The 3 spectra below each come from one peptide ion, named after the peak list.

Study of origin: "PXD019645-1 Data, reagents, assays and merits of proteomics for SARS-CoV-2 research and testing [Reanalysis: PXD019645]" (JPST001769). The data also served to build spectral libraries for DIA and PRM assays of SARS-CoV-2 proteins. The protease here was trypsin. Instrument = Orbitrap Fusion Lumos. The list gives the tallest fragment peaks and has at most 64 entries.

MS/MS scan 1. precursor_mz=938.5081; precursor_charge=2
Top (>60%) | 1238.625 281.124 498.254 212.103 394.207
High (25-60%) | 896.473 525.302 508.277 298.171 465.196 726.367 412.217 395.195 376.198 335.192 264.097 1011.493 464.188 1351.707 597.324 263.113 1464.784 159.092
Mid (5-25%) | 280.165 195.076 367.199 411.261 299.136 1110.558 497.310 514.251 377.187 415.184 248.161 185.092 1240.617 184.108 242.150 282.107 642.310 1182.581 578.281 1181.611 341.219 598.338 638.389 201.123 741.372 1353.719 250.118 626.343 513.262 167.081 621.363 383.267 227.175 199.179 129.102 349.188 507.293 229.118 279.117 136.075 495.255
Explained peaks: 129.102 -> y1-H2O | 136.075 -> Y immonium | 167.081 -> int(PS-H2O) | 184.108 -> a2 | 185.092 -> int(PS) | 195.076 -> b2-NH3 | 199.179 -> int(LL-CO) | 201.123 -> int(SL) | 212.103 -> b2 | 227.175 -> int(LL) | 229.118 -> int(EV) | 242.150 -> int(LGA) | 248.161 -> y2 | 281.124 -> b3-H2O | 282.107 -> b3-NH3 | 299.136 -> b3 | 335.192 -> y3 | 341.219 -> int(LGAV) | 394.207 -> b4-H2O | 395.195 -> b4-NH3 | 411.261 -> int(PSLL) | 412.217 -> b4 | 415.184 -> int(DGIE) | 497.310 -> a5 | 498.254 -> y4 | 507.293 -> b5-H2O | 508.277 -> b5-NH3 | 525.302 -> b5 | 597.324 -> y5 | 621.363 -> b6-NH3 | 638.389 -> b6 | 726.367 -> y6 | 896.473 -> y8 | 1011.493 -> y9 | 1110.558 -> y10 | 1181.611 -> y11 | 1238.625 -> y12 | 1351.707 -> y13 | 1464.784 -> y14
Sequence: NPSLLLGAVDGIEVYSTK (confidence 0.99)
Calculated mass: 1874.9989 Da
Bond coverage: 14 of 17
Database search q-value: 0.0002

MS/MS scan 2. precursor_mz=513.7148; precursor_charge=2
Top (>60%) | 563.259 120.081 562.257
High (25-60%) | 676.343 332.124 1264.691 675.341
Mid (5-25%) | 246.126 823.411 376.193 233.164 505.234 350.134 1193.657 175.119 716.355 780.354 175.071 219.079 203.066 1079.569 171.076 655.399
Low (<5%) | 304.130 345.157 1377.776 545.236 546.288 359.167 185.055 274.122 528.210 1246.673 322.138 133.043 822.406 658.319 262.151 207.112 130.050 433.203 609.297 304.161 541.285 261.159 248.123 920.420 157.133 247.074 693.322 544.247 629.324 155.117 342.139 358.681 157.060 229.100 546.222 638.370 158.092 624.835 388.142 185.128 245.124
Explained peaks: 158.092 -> y1-NH3 | 175.119 -> y1 | 219.079 -> a2 | 247.074 -> b2 | 304.161 -> y2 | 433.203 -> y3 | 546.288 -> y4 | 629.324 -> y5-CH4SO | 693.322 -> y5 | 716.355 -> y6-CH4SO | 780.354 -> y6
Sequence: DMSM[Oxidation]LEER (confidence 0.90)
Calculated mass: 1025.4158 Da
Bond coverage: 6 of 7
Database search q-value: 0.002

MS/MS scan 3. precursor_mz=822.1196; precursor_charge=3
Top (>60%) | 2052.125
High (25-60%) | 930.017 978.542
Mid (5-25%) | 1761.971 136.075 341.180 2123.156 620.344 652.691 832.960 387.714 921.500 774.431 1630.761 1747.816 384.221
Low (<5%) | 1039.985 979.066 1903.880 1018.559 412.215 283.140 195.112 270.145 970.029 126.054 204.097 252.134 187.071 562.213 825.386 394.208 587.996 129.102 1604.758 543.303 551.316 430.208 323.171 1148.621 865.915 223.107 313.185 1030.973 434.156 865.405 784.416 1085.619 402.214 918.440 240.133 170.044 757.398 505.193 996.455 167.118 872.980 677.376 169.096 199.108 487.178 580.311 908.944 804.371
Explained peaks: 169.096 -> b2 | 240.133 -> int(AAP) | 252.134 -> b3-H2O | 270.145 -> b3 | 313.185 -> a4 | 323.171 -> b4-H2O | 341.180 -> b4 | 384.221 -> a5 | 387.714 -> y7 2+ | 394.208 -> b5-H2O | 412.215 -> b5 | 551.316 -> int(PSVAVP) | 580.311 -> y5 | 677.376 -> y6 | 757.398 -> y7-NH3 | 774.431 -> y7 | 832.960 -> y16 2+ | 872.980 -> y17-NH3 2+ | 921.500 -> y18-NH3 2+ | 930.017 -> y18 2+ | 970.029 -> y19-NH3 2+ | 978.542 -> y19 2+ | 1018.559 -> y20-NH3 2+ | 1148.621 -> y23 2+ | 1761.971 -> y17
Sequence: APTAAPPPPPPSRPSVAVPPPPPNR (confidence 0.90)
Calculated mass: 2463.3387 Da
Bond coverage: 11 of 24
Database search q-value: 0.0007